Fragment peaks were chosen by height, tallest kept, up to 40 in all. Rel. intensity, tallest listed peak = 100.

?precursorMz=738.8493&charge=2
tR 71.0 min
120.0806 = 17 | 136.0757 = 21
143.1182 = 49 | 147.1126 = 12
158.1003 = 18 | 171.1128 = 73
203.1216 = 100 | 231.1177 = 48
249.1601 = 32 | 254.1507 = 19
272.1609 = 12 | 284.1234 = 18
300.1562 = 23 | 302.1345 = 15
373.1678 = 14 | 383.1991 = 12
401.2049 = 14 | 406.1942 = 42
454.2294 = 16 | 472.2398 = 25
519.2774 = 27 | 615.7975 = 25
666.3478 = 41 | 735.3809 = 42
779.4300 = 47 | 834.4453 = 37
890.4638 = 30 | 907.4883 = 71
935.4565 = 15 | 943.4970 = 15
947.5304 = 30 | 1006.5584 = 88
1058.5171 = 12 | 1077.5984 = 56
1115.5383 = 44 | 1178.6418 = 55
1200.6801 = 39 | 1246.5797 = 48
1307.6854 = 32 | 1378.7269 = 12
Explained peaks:
* 147.1126 = y1 +K
* 943.4970 = y8
* 472.2398 = y8(2+)
* 1058.5171 = y9 +D
* 1115.5383 = y10 +G
* 1246.5797 = y11 +M
* 231.1177 = b2 +MV
* 203.1216 = a2
* 120.0806 = F immonium
Proposed peptide: MVMGDSFNTSLFK
Confidence: 90%
Modified residues: none
Molecular formula: C65H101N15O20S2
Calculated monoisotopic mass: 1475.6789 Da
Mass error: +3.5 ppm
Intensity explained: 24%
Bonds covered: 5 of 12
Neutral mass: 1475.684 Da
Peptide ends: one end was not made by the enzyme

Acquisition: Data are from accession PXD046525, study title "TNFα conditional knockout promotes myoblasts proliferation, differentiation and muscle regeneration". Derived from Mus musculus. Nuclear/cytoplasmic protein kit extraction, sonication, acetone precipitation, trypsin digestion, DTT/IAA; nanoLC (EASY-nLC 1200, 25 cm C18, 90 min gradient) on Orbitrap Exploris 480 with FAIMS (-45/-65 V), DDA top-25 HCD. Conditions of this sample: material: primary myoblasts; genotype: floxed control (Tnf flox); time: 2 days differentiation; extract: cytoplasmic protein fraction. The protease here was trypsin. MS instrument: Orbitrap Exploris 480 | fragmentation: HCD.